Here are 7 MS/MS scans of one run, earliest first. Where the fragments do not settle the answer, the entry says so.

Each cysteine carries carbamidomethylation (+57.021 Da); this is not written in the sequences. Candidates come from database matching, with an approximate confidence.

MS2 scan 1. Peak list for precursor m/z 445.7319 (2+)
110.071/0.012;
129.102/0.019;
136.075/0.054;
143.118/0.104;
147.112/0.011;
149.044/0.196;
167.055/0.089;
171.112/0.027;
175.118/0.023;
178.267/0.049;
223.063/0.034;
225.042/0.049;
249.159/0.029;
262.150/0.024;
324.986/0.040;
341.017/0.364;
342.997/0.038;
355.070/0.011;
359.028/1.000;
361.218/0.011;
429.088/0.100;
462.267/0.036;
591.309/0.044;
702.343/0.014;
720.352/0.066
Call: GLEETVSR (prob. 90%)
Formula: C36H63N11O15
Observed mass: 889.449 Da
Identified fragments:
175.12  y1 +R
262.15  y2 +S
361.22  y3 +V
462.27  y4 +T
591.31  y5 +E
720.35  y6 +E
171.11  b2 +GL
702.34  y6-H2O
143.12  a2

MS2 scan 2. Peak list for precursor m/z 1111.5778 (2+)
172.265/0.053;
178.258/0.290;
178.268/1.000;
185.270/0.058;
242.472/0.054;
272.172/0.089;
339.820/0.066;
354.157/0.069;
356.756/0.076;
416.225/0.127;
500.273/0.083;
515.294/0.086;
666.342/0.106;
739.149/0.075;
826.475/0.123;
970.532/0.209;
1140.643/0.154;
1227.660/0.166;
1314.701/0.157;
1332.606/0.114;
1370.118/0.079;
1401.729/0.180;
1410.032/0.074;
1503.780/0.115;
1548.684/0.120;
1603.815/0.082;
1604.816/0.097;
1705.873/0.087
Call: TTITTTTTSSSGLGSPTIVGSPR (prob. 90%)
Formula: C92H160N26O37
Observed mass: 2221.141 Da
Identified fragments:
272.17  y2 +PR
416.23  y4 +GS
515.29  y5 +V
826.48  y8 +PTI
970.53  y10 +GS
1140.64  y12 +GL
1227.66  y13 +S
1314.70  y14 +S
1401.73  y15 +S
1603.82  y17 +TT
500.27  b5-H2O
1604.82  y17 M+1

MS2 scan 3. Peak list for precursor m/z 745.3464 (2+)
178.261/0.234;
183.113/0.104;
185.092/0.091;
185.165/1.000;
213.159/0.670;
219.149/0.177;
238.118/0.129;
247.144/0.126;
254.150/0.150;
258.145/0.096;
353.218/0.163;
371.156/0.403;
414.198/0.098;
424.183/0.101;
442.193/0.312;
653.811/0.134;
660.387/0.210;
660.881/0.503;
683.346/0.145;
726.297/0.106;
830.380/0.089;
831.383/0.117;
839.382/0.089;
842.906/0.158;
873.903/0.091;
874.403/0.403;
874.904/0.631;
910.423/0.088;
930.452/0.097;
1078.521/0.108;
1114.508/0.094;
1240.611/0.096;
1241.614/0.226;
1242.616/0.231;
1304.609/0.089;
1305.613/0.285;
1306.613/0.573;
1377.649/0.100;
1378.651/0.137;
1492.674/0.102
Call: VFEFQLTSEDM[+15.9949]K (prob. 90%)
Formula: C66H100N14O23S
Observed mass: 1488.678 Da
Identified fragments:
726.30  y6
839.38  y7 +L
1114.51  y9 +FQ
247.14  b2 +VF
219.15  a2

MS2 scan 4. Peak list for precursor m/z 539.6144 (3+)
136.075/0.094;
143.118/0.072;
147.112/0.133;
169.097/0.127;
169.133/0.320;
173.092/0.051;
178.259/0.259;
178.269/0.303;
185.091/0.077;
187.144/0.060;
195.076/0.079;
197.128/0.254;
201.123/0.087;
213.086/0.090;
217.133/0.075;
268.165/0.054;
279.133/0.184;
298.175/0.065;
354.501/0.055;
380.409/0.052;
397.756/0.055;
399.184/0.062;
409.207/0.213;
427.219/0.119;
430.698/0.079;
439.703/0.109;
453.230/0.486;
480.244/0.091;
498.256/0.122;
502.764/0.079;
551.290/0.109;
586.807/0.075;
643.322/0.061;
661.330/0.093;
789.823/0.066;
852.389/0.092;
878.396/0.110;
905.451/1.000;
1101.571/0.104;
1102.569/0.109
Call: ETITAPVPFEFTHK (prob. 90%)
Formula: C76H113N17O22
Observed mass: 1615.821 Da
Identified fragments:
147.11  y1 +K
661.33  y5
905.45  y7 +PF
453.23  y7++
502.76  y8++ +V
1101.57  y9 +P
551.29  y9++
586.81  y10++ +A
643.32  y5-H2O
213.09  b2-H2O
427.22  b4-H2O
498.26  b5-H2O
169.10  int(AP)
169.13  int(PV-CO)
173.09  int(TA)
197.13  int(PV)
268.17  int(APV)
1102.57  y9 M+1

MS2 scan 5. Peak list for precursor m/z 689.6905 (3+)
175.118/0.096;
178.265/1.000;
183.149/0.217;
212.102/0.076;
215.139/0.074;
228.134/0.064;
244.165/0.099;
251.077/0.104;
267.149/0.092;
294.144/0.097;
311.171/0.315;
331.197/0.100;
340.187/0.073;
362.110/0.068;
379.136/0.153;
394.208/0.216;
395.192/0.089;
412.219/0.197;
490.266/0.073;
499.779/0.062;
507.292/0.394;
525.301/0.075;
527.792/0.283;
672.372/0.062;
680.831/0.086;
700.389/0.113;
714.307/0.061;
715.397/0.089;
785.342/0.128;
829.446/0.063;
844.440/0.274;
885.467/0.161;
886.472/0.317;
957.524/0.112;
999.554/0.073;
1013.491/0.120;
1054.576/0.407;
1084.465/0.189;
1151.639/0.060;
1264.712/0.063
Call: ATESGAQSAPLPIEGVDISPK (prob. 90%)
Formula: C89H147N23O33
Observed mass: 2066.050 Da
Identified fragments:
244.17  y2 +PK
331.20  y3 +S
715.40  y7
844.44  y8 +E
957.52  y9 +I
1054.58  y10 +P
527.79  y10++
1264.71  y12 +PL
1013.49  b11
714.31  b8-H2O
785.34  b9-H2O
340.19  int(PIE)

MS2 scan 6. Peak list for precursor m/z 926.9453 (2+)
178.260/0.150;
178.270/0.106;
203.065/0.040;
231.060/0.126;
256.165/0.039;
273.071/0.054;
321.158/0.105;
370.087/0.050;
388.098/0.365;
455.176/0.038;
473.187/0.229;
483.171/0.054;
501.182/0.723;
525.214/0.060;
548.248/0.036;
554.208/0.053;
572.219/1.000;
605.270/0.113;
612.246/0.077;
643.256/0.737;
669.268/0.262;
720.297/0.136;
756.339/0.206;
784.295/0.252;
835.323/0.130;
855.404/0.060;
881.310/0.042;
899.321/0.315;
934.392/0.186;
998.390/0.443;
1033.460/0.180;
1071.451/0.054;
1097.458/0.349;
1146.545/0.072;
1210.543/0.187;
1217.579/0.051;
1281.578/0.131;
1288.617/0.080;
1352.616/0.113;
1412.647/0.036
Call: QALQDLLSEYMNNTGR (prob. 60%)
Observed mass: 1851.876 Da
Identified fragments:
1071.45  y9
1412.65  y12 +DLL

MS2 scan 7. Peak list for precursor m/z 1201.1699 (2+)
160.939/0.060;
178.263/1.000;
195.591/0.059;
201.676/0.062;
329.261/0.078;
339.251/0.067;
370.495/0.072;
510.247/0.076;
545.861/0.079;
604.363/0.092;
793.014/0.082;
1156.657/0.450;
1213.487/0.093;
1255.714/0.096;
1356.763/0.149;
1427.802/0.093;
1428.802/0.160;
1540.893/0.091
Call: TIIGSFNGALATVPVQDLGSTVIK (prob. 90%)
Formula: C108H181N27O34
Observed mass: 2400.325 Da
Identified fragments:
604.36  y6
1156.66  y11
1255.71  y12 +V
1356.76  y13 +T
1427.80  y14 +A
1540.89  y15 +L
1428.80  y14 M+1

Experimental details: Sample details: organism: Papio (baboon). The enzyme used for digestion was trypsin. Mass spectrometer Orbitrap Fusion Lumos, fragmentation HCD.